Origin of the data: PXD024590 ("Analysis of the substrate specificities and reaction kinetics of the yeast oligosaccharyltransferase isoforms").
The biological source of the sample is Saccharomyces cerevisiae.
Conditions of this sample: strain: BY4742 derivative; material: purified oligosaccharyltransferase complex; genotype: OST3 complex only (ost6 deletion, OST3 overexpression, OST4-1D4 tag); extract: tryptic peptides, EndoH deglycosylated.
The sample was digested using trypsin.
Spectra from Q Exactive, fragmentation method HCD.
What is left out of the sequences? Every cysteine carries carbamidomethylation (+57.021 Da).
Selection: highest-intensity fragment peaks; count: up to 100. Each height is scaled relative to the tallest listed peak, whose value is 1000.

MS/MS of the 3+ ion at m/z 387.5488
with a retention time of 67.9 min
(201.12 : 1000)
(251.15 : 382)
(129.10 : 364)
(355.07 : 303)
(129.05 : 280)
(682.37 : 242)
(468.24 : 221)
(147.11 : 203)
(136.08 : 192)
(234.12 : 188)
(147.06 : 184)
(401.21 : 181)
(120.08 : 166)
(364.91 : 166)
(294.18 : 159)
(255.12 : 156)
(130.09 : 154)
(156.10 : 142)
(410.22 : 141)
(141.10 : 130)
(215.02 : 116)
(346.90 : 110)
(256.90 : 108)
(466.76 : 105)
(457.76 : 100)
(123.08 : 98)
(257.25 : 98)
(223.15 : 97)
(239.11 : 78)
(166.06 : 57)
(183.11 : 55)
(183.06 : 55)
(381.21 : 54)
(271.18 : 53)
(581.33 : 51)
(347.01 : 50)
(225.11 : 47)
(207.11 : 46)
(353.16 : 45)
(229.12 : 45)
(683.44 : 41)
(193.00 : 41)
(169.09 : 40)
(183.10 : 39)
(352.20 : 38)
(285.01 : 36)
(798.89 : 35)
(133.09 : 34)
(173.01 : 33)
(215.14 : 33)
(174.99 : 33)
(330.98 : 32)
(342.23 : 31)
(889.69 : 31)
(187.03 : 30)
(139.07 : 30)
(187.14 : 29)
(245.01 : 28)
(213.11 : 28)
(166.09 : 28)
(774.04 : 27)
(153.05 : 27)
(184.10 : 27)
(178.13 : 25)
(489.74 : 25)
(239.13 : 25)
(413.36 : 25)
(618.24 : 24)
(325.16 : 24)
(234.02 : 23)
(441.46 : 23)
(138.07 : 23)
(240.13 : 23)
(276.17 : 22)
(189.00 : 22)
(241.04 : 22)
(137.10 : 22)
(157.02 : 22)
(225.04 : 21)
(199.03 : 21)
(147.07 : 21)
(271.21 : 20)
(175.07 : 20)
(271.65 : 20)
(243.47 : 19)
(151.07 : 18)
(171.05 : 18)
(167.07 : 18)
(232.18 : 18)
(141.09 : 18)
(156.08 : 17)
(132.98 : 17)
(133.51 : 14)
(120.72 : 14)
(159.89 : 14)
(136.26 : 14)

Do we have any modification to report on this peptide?
No modifications to list.

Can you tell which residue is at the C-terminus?
Lysine (K).

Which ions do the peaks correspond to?
120.08 = imm. F, 129.10 = y1-H2O, 130.09 = y1-NH3, 147.11 = y1, 201.12 = a2, 229.12 = b2, 240.13 = b4^2, 276.17 = y2-H2O, 294.18 = y2, 352.20 = internal LHT, 381.21 = y3, 401.21 = y7-H2O^2, 410.22 = y7^2, 457.76 = y8-H2O^2, 466.76 = y8^2, 468.24 = y4, 581.33 = y5, 682.37 = y6

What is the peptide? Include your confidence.
DILHTISSFK
Posterior probability: 0.99

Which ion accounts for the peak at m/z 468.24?
For m/z 468.24, the assignment is y4: the last 4 residues (SSFK), charge 1+.

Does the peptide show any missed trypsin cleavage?
The peptide contains none.

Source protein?
mRNA-binding protein PUF2 (PUF2, Q12221), residues 495 to 504.